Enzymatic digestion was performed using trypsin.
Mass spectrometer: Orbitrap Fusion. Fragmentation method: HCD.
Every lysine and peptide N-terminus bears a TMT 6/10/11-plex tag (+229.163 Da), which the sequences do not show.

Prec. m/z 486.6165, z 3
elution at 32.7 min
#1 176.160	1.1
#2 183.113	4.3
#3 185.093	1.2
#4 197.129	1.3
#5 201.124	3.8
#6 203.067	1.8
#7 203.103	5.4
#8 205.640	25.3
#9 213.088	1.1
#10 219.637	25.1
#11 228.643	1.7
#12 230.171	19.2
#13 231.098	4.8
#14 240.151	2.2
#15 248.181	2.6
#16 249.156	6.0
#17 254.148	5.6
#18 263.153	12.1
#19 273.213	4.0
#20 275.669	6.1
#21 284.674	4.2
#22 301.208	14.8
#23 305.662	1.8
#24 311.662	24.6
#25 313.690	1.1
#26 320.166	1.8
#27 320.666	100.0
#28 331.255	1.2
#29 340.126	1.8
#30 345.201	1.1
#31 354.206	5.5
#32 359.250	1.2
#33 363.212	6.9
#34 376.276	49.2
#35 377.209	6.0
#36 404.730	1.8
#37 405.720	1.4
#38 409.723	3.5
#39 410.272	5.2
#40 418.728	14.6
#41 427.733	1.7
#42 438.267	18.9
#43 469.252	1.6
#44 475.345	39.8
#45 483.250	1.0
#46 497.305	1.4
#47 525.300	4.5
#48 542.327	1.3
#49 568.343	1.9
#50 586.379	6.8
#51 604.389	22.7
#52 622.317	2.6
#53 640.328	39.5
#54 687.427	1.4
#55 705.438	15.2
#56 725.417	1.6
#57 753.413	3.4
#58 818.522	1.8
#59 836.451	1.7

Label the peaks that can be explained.
y1 at 376.28, y2 at 475.35, y3 at 604.39, y4 at 705.44, y5 at 818.52, b1 at 301.21, b2 at 438.27, b2²⁺ at 219.64, b3 at 525.30, b3²⁺ at 263.15, b4 at 640.33, b4²⁺ at 320.67, b5 at 753.41, b5²⁺ at 377.21, b6²⁺ at 427.73, y1-NH3 at 359.25, y3-H2O at 586.38, y4-H2O at 687.43, b3-H2O²⁺ at 254.15, b4-H2O at 622.32, b4-H2O²⁺ at 311.66, b6-H2O at 836.45, b6-H2O²⁺ at 418.73, b7-H2O²⁺ at 483.25, a1 at 273.21, a2 at 410.27, a3 at 497.31, a5 at 725.42, SD internal at 203.07, TE-CO internal at 203.10, TE-H2O internal at 213.09, TE internal at 231.10, HSD internal at 340.13, tag ion at 230.17

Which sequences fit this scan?
AHSDLTEVK, probability 99%

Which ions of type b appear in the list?
b1, b2, b3, b4, b5 and b6.

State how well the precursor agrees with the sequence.
Since the calculated m/z is 486.6170, the error works out to -1.0 ppm.

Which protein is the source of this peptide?
Sodium/calcium exchanger Calx (Calx, Q9VDG5), residues 419 to 427.

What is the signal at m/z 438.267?
It is b2 at m/z 438.267: the first 2 residues (AH), charge 1+.